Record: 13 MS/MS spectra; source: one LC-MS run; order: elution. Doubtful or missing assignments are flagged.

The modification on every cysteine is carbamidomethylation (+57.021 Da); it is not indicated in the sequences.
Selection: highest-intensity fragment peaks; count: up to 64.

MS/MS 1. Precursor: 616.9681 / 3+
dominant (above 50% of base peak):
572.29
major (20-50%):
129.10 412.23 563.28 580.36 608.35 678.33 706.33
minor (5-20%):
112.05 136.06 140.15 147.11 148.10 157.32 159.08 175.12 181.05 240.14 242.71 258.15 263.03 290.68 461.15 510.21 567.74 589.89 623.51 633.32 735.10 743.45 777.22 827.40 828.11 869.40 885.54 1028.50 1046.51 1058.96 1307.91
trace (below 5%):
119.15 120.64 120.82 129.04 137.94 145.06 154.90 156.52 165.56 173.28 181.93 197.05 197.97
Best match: SRVS(+79.97)PVPPSGTAAGTEQK
Match probability: 70%
Close rivals: S(+79.97)RVSPVPPSGTAAGTEQK (20%)
Peak labels (top candidate): 147.11 (y(1)); 633.32 (y(6)); 1046.51 (y(11)); 572.29 (y(12)++); 510.21 (b(4)); 706.33 (b(6)); 129.10 (y(1)-H2O); 258.15 (y(2)-NH3); 1028.50 (y(11)-H2O); 563.28 (y(12)-H2O++); 412.23 (b(4)-H3PO4); 608.35 (b(6)-H3PO4); 678.33 (a(6)); 159.08 (internal GT)

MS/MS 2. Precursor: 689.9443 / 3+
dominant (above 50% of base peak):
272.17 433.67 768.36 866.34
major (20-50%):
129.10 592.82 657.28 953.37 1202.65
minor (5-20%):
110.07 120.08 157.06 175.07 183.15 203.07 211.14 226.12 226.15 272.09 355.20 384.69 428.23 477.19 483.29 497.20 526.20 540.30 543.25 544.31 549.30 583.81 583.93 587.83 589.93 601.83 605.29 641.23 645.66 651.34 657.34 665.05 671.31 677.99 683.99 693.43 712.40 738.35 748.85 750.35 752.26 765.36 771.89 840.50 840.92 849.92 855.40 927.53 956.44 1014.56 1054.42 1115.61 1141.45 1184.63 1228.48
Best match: SDS(+79.97)DSGTELGHHPGGPM(+15.99)YK
Match probability: 55%
Close rivals: SDSDS(+79.97)GTELGHHPGGPM(+15.99)YK (20%); S(+79.97)DSDSGTELGHHPGGPM(+15.99)YK (15%)
Peak labels (top candidate): 765.36 (y(7)); 605.29 (y(11)++); 748.85 (y(14)++); 203.07 (b(2)); 129.10 (y(1)-H2O); 272.09 (b(3)-H3PO4); 175.07 (a(2)); 657.28 (parent-H3PO4+++); 110.07 (Imm-H)

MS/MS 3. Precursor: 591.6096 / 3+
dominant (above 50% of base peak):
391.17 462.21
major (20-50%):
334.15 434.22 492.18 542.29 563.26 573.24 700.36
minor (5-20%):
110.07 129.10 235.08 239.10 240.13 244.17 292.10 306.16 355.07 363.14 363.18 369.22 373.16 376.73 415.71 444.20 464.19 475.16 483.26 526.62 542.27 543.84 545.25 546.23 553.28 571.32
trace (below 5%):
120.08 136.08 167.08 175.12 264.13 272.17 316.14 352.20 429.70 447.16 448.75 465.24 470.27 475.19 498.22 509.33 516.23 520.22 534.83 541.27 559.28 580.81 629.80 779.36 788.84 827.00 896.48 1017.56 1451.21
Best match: EKEEPPS(+79.97)PVETTPPR
Match probability: 90%
Calculated mass: 1771.8030 Da | Precursor error: +2.3 ppm | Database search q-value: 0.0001 | Residues whose order the peaks leave open: E1-E4, P5-S7, P8-V9
Peak labels: 175.12 (y(1)); 272.17 (y(2)); 369.22 (y(3)); 470.27 (y(4)); 571.32 (y(5)); 700.36 (y(6)); 896.48 (y(8)); 448.75 (y(8)++); 516.23 (b(4)); 352.20 (y(3)-NH3); 483.26 (y(9)-H3PO4++); 240.13 (b(2)-H2O); 498.22 (b(4)-H2O); 779.36 (b(7)-H3PO4)

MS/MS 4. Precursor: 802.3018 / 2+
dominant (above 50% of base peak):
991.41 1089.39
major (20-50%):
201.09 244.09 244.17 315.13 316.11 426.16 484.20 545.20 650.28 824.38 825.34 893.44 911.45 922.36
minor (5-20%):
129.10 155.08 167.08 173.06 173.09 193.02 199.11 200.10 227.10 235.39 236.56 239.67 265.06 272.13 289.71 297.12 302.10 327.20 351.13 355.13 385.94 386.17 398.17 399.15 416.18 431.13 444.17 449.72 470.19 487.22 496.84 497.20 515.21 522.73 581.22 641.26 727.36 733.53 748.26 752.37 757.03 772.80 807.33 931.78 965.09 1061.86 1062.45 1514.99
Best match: AEDGAAPS(+79.97)PSSET(+79.97)PK
Match probability: 95%
Calculated mass: 1602.5852 Da | Precursor error: +2.4 ppm | Residues whose order the peaks leave open: A1-E2, G4-A5, P7-S8, P9-S10, S11-T13, P14-K15
Peak labels: 244.17 (y(2)); 641.26 (y(5)); 825.34 (y(7)); 1089.39 (y(9)); 545.20 (y(9)++); 201.09 (b(2)); 316.11 (b(3)); 444.17 (b(5)); 515.21 (b(6)); 129.10 (y(1)-H2O); 327.20 (y(3)-H3PO4); 727.36 (y(7)-H3PO4); 807.33 (y(7)-H2O); 991.41 (y(9)-H3PO4); 1062.45 (y(10)-H3PO4); 355.13 (b(4)-H2O); 426.16 (b(5)-H2O); 497.20 (b(6)-H2O); 173.09 (a(2)); 416.18 (a(5)); 487.22 (a(6)); 173.06 (internal DG); 200.10 (internal GAA); 244.09 (internal DGA); 265.06 (internal PS(+79.97)); 272.13 (internal PSS); 302.10 (internal EDG); 315.13 (internal DGAA)

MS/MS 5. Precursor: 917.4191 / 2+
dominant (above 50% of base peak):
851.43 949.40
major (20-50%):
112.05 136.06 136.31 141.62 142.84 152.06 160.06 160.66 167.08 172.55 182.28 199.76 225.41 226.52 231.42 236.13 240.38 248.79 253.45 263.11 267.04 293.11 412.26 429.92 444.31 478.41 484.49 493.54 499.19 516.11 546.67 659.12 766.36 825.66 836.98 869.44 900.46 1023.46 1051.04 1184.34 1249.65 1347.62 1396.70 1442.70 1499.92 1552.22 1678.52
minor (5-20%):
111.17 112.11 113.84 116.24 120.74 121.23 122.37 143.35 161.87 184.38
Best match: SSQPSPTTVPASDS(+79.97)PPAK
Match probability: 50%
Close rivals: SSQPSPTTVPAS(+79.97)DSPPAK (10%); something unlisted (40%)
Peak labels (top candidate): 412.26 (y(4)); 949.40 (y(9)); 1347.62 (y(13)); 766.36 (y(15)++); 851.43 (y(9)-H3PO4); 1249.65 (y(13)-H3PO4)

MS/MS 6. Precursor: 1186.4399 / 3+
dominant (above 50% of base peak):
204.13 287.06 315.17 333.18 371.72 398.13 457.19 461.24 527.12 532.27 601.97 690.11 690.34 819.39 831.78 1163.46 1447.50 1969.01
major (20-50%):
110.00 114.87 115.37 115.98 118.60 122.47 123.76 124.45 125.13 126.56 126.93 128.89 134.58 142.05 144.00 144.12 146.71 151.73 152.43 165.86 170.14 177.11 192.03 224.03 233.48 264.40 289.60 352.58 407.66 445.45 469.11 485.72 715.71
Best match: EGGGDSSASSPTEEEQEQGEM(+15.99)SACS(+79.97)DEGTAQEGK
Match probability: 55%
Close rivals: something unlisted (45%)
Peak labels: 204.13 (y(2)); 333.18 (y(3)); 461.24 (y(4)); 532.27 (y(5)); 690.34 (y(7)); 819.39 (y(8)); 315.17 (y(3)-H2O); 1163.46 (y(11)-H3PO4); 398.13 (b(5)-H2O); 457.19 (internal PTEE)

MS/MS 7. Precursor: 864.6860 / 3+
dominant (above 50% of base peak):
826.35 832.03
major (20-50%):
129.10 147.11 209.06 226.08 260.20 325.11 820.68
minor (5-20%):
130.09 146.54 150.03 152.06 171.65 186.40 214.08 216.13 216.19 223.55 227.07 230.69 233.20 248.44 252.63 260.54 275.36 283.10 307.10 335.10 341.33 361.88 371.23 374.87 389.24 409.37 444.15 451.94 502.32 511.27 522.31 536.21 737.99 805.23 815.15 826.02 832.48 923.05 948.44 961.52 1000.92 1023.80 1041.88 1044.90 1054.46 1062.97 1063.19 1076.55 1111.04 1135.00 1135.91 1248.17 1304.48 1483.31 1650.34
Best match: (-17.03)-QNGSNDSDRYS(+79.97)DNDEDSKIELK
Match probability: 55%
Close rivals: (-17.03)-QNGSNDS(+79.97)DRYSDNDEDSKIELK (45%)
Peak labels (top candidate): 147.11 (y(1)); 260.20 (y(2)); 389.24 (y(3)); 502.32 (y(4)); 832.48 (y(7)); 961.52 (y(8)); 1076.55 (y(9)); 226.08 (b(2)); 283.10 (b(3)); 129.10 (y(1)-H2O); 130.09 (y(1)-NH3); 371.23 (y(3)-H2O); 948.44 (y(16)-H3PO4++); 1062.97 (y(18)-H3PO4++); 1135.00 (y(20)-H3PO4++); 209.06 (b(2)-NH3); 1304.48 (b(12)-H3PO4); 832.03 (parent-H3PO4+++)

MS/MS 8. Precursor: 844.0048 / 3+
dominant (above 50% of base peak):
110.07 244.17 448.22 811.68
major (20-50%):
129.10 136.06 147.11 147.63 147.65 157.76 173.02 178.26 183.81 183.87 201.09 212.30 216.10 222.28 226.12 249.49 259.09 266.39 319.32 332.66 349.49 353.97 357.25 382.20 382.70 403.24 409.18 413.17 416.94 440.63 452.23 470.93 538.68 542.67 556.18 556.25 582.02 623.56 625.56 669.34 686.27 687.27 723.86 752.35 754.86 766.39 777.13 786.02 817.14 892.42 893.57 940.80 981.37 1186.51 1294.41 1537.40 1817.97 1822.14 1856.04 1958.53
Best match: DGVHFLPHASSSAQS(+79.97)PCGS(+79.97)PGM(+15.99)K
Match probability: 80%
Close rivals: something unlisted (20%)
Peak labels: 147.11 (y(1)); 448.22 (y(4)); 409.18 (b(4)); 556.25 (b(5)); 669.34 (b(6)); 766.39 (b(7)); 452.23 (b(8)++); 129.10 (y(1)-H2O); 216.10 (y(4)-NH3++); 752.35 (b(15)-H3PO4++); 110.07 (Imm-H)

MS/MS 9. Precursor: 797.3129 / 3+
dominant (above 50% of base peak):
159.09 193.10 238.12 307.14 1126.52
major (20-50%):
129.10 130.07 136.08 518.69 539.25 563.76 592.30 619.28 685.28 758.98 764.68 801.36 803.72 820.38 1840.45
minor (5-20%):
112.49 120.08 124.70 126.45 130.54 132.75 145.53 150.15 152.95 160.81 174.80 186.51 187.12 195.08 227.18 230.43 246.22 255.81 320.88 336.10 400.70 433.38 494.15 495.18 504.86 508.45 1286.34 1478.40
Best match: GY(+79.97)TSEDDTWEPEVHLEDCK
Match probability: 25%
Close rivals: GYTS(+79.97)EDDTWEPEVHLEDCK (20%); GYT(+79.97)SEDDTWEPEVHLEDCK (10%); GYTSEDDT(+79.97)WEPEVHLEDCK (5%); something unlisted (40%)
Peak labels (top candidate): 307.14 (y(2)); 801.36 (y(6)); 1126.52 (y(9)); 563.76 (y(9)++); 129.10 (y(1)-H2O); 619.28 (y(10)-H2O++); 136.08 (Imm-Y); 159.09 (Imm-W)

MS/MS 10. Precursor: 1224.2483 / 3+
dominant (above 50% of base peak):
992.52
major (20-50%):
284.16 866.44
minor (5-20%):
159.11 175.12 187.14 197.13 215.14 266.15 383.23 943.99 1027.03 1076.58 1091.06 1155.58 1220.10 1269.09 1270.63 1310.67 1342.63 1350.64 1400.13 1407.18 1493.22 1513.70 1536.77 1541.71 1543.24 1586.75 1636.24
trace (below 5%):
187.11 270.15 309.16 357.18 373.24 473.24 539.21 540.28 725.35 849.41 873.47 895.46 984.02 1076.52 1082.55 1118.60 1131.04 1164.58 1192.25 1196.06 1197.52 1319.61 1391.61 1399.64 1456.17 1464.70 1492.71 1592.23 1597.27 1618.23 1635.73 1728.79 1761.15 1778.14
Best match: ITSVSTGNLCTEEQS(+79.97)PPPRPEAYPIPTQTYTR
Match probability: 99%
Calculated mass: 3669.7022 Da | Precursor error: +5.7 ppm | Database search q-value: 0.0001 | Residues whose order the peaks leave open: I1-T2, S3-V4, G7-N8, E12-S15, P18-R19, P20-E21, A22-Y23, P24-I25, P26-Q28, T29-T31
Peak labels: 175.12 (y(1)); 540.28 (y(4)); 866.44 (y(7)); 1076.58 (y(9)); 1310.67 (y(11)); 1536.77 (y(13)); 895.46 (y(15)++); 943.99 (y(16)++); 992.52 (y(17)++); 1269.09 (y(21)++); 1319.61 (y(22)++); 1399.64 (y(23)++); 1456.17 (y(24)++); 1541.71 (y(26)++); 1592.23 (y(27)++); 1635.73 (y(28)++); 1728.79 (y(30)++); 215.14 (b(2)); 873.47 (b(9)); 849.41 (y(7)-NH3); 1027.03 (y(18)-H3PO4++); 1091.06 (y(19)-H3PO4++); 1131.04 (y(19)-H2O++); 1155.58 (y(20)-H3PO4++); 1196.06 (y(20)-NH3++); 1220.10 (y(21)-H3PO4++); 1270.63 (y(22)-H3PO4++); 1350.64 (y(23)-H3PO4++); 1407.18 (y(24)-H3PO4++); 1492.71 (y(26)-H3PO4++); 1543.24 (y(27)-H3PO4++); 1586.75 (y(28)-H3PO4++); 197.13 (b(2)-H2O); 284.16 (b(3)-H2O); 383.23 (b(4)-H2O); 187.14 (a(2)); 159.11 (internal SV-CO); 187.11 (internal SV); 1493.22 (y(26)-H3PO4++ M+1); 1636.24 (y(28)++ M+1)

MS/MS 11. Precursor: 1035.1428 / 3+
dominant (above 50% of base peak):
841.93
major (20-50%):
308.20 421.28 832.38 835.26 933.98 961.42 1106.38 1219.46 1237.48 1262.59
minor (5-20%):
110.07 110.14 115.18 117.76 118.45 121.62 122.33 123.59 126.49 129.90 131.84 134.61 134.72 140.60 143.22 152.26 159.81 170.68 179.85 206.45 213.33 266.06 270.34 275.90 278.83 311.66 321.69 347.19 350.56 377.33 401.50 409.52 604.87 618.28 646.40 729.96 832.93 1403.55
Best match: HS(+79.97)SGEQETSTLPSPPLLTTVEDVNQDNK
Match probability: 50%
Close rivals: HSS(+79.97)GEQETSTLPSPPLLTTVEDVNQDNK (35%); something unlisted (15%)
Peak labels (top candidate): 618.28 (y(5)); 832.38 (y(7)); 961.42 (y(8)); 1262.59 (y(11)); 841.93 (y(15)++); 933.98 (y(17)++); 835.26 (b(7)); 1237.48 (b(11)); 832.93 (y(15)-H2O++); 1106.38 (b(10)-H2O); 1219.46 (b(11)-H2O); 1403.55 (b(13)-H2O); 308.20 (internal PPL); 421.28 (internal PPLL); 110.07 (Imm-H)

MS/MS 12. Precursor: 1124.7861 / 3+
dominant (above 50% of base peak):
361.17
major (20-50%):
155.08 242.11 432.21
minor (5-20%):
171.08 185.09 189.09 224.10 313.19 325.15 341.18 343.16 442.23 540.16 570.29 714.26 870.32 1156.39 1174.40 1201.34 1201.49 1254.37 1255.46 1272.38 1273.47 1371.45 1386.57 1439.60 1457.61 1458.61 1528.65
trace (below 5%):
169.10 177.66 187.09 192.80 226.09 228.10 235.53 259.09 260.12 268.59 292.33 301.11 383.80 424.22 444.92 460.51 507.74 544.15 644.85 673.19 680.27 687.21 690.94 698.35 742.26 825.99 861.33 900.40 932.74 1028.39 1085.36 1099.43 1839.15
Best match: ATEEEDS(+79.97)DEDAVLAPSGVTGAGTGDEGDGQAPGST
Match probability: 35%
Close rivals: AT(+79.97)EEEDSDEDAVLAPSGVTGAGTGDEGDGQAPGST (25%); something unlisted (40%)
Peak labels (top candidate): 361.17 (y(4)); 432.21 (y(5)); 1201.34 (b(10)); 1272.38 (b(11)); 1371.45 (b(12)); 189.09 (y(2)-H2O); 343.16 (y(4)-H2O); 155.08 (b(2)-H2O); 1174.40 (b(11)-H3PO4); 1254.37 (b(11)-H2O); 1273.47 (b(12)-H3PO4); 169.10 (internal AP); 185.09 (internal PS); 224.10 (internal PSG-H2O); 242.11 (internal PSG); 259.09 (internal EE); 301.11 (internal DGQ); 341.18 (internal PSGV); 442.23 (internal PSGVT)

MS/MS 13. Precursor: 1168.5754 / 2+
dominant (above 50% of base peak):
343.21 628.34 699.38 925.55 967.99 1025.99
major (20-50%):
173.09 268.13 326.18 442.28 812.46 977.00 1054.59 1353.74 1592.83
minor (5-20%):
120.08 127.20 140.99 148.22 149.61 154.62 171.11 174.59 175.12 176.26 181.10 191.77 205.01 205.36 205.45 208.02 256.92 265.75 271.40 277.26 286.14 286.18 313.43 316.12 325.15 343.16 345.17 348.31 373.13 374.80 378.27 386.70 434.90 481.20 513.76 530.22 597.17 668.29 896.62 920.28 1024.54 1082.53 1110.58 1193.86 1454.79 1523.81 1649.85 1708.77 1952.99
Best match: TALPTSGSS(+79.97)TGELELLAGEVPAR
Match probability: 75%
Close rivals: TALPTSGS(+79.97)STGELELLAGEVPAR (10%); TALPTS(+79.97)GSSTGELELLAGEVPAR (10%)
Peak labels (top candidate): 175.12 (y(1)); 343.21 (y(3)); 442.28 (y(4)); 699.38 (y(7)); 812.46 (y(8)); 925.55 (y(9)); 1054.59 (y(10)); 1353.74 (y(13)); 1454.79 (y(14)); 1025.99 (y(20)++); 1082.53 (y(21)++); 173.09 (b(2)); 286.18 (b(3)); 326.18 (y(3)-NH3); 1523.81 (y(15)-H3PO4); 1952.99 (y(20)-H3PO4); 977.00 (y(20)-H3PO4++); 268.13 (internal PTS-H2O); 286.14 (internal PTS); 343.16 (internal PTSG)

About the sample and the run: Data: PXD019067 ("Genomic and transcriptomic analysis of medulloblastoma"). Sample from Mus musculus. Conditions of this sample: material: cerebellar neural progenitor cells (primary culture); extract: phosphopeptides. The protein sample was treated with trypsin for digestion. For these measurements the instrument was LTQ Orbitrap Elite.